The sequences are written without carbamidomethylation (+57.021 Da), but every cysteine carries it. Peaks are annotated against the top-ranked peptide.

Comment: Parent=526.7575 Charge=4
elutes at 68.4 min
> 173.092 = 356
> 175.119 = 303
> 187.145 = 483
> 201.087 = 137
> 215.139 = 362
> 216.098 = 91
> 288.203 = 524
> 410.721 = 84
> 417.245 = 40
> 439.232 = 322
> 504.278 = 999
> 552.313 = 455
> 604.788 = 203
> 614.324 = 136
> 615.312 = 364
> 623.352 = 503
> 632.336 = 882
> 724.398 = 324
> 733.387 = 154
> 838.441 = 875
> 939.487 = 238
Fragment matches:
175.119: y1
288.203: y2
417.245: y3
504.278: y4
632.336: y5
733.387: y6
201.087: b2
604.788: b11++
614.324: y5-H2O
615.312: y5-NH3
173.092: a2
216.098: QS internal
Peptide: AEGNHNKETLNYTQSELR (confidence 0.90)
Theoretical neutral mass: 2102.9981 Da | Mass error: +1.3 ppm | Bond coverage: 8 of 17 | Source protein: Agglutination protein (tolC, Q88EE6) | Taxon: Pseudomonas putida | Residues the ladder does not order: A1-E2, G3-N11
Probably mixed in: LTNTAIYTR (2+), giving b2 215.139, y3 439.232, y4 552.313, y5 623.352, y6 724.398, y7 838.441, y8 939.487

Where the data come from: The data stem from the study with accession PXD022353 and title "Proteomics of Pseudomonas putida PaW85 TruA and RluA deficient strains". Taxonomy: Pseudomonas putida KT2440. Recorded for this sample: strain: PaW85 (KT2440 isogenic); material: whole cells; genotype: truA deletion; medium: M9 glucose + casamino acids; time: mid-log phase. Protein cleavage by trypsin. Acquired on LTQ Orbitrap XL.